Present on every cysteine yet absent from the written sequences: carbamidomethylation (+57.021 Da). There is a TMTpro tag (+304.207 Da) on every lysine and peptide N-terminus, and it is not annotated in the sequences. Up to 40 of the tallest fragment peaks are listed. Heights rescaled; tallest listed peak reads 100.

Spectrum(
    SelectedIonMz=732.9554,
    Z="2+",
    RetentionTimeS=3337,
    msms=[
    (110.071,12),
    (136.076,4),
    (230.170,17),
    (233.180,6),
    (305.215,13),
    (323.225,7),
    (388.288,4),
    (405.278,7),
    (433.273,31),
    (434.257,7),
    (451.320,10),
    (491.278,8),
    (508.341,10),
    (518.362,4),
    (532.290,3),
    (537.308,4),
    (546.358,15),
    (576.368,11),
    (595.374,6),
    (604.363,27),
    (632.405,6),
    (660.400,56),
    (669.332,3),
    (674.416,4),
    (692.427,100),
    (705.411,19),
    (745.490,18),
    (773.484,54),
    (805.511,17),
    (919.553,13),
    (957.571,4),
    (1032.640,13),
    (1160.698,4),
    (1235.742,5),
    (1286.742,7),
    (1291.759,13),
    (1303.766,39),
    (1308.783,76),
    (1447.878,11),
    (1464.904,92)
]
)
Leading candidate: QLNLPSGK
Assignment confidence: 99%
Modifications: only the fixed ones
Elemental formula: C53[13C]14H115N13[15N]4O18
Explained intensity: 62%
Backbone bonds with an ion: 7 of 7
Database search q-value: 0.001
Protein match: Sodium/potassium-transporting ATPase subunit alpha-2 (Atp1a2, P06686)
Residues: 554-561
Taxon: Rattus norvegicus
Measured neutral mass: 1463.896 Da
Cleavage: one end was not made by the enzyme
Residues the ladder does not order: none
Ions assigned: tag ion (305.215), a1 (405.278), b1 (433.273), y1 (451.320), y2 (508.341), a2 (518.362), b2 (546.358), y3 (595.374), a3 (632.405), b3 (660.400), y4-H2O (674.416), y4 (692.427), a4 (745.490), b4 (773.484), y5 (805.511), y6 (919.553), b6 (957.571), y7 (1032.640), prec (1464.904)

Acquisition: This sample is of Rattus norvegicus origin. Experimental condition: material: hippocampus; time: young adult (8 weeks old at start); tmt mix: ethanol gavage and water gavage rats; fraction: 13. Digestion enzyme: trypsin. Tandem mass spectra were obtained on Q Exactive HF.